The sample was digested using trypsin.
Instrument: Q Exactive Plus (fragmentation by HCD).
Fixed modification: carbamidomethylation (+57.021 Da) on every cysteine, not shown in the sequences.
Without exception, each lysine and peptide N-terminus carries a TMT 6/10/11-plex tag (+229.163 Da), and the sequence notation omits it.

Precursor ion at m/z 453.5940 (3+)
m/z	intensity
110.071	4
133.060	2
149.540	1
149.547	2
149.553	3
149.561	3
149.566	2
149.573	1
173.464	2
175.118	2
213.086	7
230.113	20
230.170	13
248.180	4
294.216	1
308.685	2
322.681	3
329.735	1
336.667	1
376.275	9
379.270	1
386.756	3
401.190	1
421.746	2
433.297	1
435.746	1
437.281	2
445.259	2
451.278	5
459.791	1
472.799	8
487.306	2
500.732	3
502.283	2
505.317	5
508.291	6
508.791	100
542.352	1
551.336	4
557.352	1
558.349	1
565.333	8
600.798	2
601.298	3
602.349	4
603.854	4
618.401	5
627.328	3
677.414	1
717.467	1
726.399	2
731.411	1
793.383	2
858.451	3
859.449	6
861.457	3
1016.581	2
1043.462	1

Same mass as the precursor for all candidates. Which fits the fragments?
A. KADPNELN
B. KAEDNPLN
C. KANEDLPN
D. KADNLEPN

Which one? C, KANEDLPN. Matched b and y ions per candidate: 3 for A, 5 for B, 9 for C and 5 for D.

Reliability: very strong, 99%
Annotation: 133.060 y1 +N; 230.113 y2 +P; 294.216 b1 2+ +K; 329.735 b2 2+ +A; 386.756 b3 2+ +N; 451.278 b4 2+ +E; 1016.581 b5 +D; 508.791 b5 2+; 565.333 b6 2+ +L; 213.086 y2-NH3; 230.170 cleaved tag